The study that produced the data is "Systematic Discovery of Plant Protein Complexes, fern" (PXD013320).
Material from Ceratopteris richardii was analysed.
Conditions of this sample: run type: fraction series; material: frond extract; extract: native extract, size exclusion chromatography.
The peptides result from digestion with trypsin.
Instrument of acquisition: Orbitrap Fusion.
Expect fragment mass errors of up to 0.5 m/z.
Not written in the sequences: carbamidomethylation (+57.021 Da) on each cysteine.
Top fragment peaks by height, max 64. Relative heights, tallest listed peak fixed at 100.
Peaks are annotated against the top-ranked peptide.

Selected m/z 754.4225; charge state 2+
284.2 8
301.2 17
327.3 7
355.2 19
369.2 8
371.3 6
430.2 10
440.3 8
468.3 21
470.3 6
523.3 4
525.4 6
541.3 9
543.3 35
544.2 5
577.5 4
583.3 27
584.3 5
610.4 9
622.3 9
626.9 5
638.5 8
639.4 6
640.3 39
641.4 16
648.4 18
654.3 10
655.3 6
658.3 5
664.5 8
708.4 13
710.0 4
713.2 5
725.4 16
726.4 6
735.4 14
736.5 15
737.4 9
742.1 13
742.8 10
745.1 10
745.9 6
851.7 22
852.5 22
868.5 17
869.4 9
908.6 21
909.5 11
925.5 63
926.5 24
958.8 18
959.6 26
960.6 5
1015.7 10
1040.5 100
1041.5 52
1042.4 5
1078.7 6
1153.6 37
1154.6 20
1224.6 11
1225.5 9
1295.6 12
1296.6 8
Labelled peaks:
- 301.2: y3 +GPK
- 430.2: y4 +E
- 543.3: y5 +I
- 658.3: y6 +D
- 868.5: y8 +LP
- 925.5: y9 +G
- 1040.5: y10 +D
- 1153.6: y11 +I
- 577.5: y11²⁺
- 1224.6: y12 +A
- 1295.6: y13 +A
- 648.4: y13²⁺
- 284.2: b3 +LVA
- 355.2: b4 +A
- 468.3: b5 +I
- 583.3: b6 +D
- 640.3: b7 +G
- 1078.7: b11
- 525.4: y5-H2O
- 369.2: y7-H2O²⁺
- 622.3: b7-H2O
- 735.4: b8-H2O
- 327.3: a4
- 440.3: a5
- 725.4: a8
- 544.2: y5 13C
- 584.3: b6 13C
- 641.4: b7 13C
- 869.4: y8 13C
- 926.5: y9 13C
- 1041.5: y10 13C
- 1154.6: y11 13C
- 1225.5: y12 13C
- 1296.6: y13 13C
Suggested sequence: LVAAIDGLPDIEGPK
Assignment confidence: secure
Other possibilities: none close
Modifications: none | Chemical formula: C68H114N16O22 | Theoretical neutral mass: 1506.8294 Da | Error: +0.7 ppm | Matched intensity: 68% | From protein: TPM domain-containing protein (KP509_05G027600, A0A8T2USN3) | Species: Ceratopteris richardii | Measured neutral mass: 1506.830 Da